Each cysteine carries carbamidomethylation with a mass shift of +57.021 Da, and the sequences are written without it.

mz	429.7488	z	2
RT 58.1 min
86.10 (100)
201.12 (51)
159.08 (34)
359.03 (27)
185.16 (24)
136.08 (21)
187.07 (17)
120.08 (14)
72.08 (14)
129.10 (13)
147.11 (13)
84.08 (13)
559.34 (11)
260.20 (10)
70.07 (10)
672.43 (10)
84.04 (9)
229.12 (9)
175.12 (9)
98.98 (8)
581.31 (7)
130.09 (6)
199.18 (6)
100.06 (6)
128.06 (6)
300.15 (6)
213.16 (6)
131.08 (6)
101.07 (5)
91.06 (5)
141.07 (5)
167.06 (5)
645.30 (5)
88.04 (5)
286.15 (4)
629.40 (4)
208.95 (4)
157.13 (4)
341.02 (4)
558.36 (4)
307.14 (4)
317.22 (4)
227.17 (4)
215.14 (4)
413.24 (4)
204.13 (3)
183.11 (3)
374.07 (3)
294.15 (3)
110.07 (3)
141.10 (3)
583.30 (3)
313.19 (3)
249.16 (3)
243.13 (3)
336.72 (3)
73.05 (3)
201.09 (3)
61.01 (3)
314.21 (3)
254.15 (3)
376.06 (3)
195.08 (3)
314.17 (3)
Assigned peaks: {"147.11": "y1", "260.20": "y2", "559.34": "y5", "672.43": "y6", "336.72": "y6^2", "187.07": "b2", "300.15": "b3", "129.10": "y1-H2O", "130.09": "y1-NH3", "88.04": "a1", "159.08": "a2", "314.17": "int(ALE)", "413.24": "int(LEAV)", "72.08": "immonium V", "84.04": "immonium E-H2O", "84.08": "immonium K-NH3", "86.10": "immonium L/I"}
Peptide: DALEAVLK
Estimated confidence: good, 90%
Next best: none
Molecular formula: C38H67N9O13
Calculated mass: 857.4858 Da
Intensity explained: 45%

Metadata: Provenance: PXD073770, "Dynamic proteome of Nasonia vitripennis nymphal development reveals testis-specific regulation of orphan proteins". Material from Nasonia vitripennis was analysed. Digestion was done with trypsin. Acquisition instrument: Q Exactive HF.